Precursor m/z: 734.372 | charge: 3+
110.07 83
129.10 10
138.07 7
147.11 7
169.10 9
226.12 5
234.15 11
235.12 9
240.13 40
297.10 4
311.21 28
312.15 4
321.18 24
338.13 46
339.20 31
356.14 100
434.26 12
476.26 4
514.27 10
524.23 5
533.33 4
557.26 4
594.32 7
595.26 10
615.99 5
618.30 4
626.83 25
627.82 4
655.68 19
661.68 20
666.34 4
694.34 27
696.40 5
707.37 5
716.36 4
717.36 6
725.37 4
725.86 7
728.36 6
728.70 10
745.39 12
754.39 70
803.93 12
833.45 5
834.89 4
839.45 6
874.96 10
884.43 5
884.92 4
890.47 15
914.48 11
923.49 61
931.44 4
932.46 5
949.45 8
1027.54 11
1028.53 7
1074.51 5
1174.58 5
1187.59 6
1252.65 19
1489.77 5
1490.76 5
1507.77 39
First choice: SMHPAAVPGTPQHGHYVISSK (prob. 0.99)
PTMs: none
Formula: C97H149N29O28S
Monoisotopic mass: 2200.0848 Da
Explained intensity: 86%
Backbone bonds with an ion: 16 of 20
Observed mass: 2200.094 Da
Residues whose order the peaks leave open: S1-M2, P8-T10, P11-Q12
Fragment matches:
  147.11 y1
  234.15 y2
  321.18 y3
  434.26 y4
  533.33 y5
  696.40 y6
  833.45 y7
  890.47 y8
  1027.54 y9
  514.27 y9^2
  1252.65 y11
  626.83 y11^2
  1507.77 y14
  754.39 y14^2
  803.93 y15^2
  839.45 y16^2
  874.96 y17^2
  923.49 y18^2
  615.99 y18^3
  661.68 y19^3
  356.14 b3
  524.23 b5
  595.26 b6
  694.34 b7
  949.45 b10
  1174.58 b12
  834.89 b16^2
  884.43 b17^2
  129.10 y1-18
  1489.77 y14-18
  745.39 y14-18^2
  914.48 y18-18^2
  338.13 b3-18
  931.44 b10-18
  932.46 b18-17^2
  666.34 a7
  728.36 precursor-18^3
  169.10 PA internal
  226.12 PQ internal
  235.12 HP internal
  240.13 PAA internal
  339.20 PAAV internal
  557.26 PQHGH internal
  618.30 PGTPQH internal
  110.07 imm(H)
  1490.76 y14-18+i

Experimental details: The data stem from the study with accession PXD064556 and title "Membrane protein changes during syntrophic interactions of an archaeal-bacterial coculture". The study's record names Nitratidesulfovibrio vulgaris str. Hildenborough and Methanococcus maripaludis S2. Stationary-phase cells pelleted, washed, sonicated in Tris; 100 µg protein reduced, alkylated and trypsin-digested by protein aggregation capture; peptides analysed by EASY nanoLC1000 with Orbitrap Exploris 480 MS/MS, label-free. Sample conditions: treatment: monoculture; material: whole cells; medium: CCMA medium, anaerobic, 37 °C; time: stationary phase. The protease used was trypsin. Instrument = Orbitrap Exploris 480; fragmentation = HCD.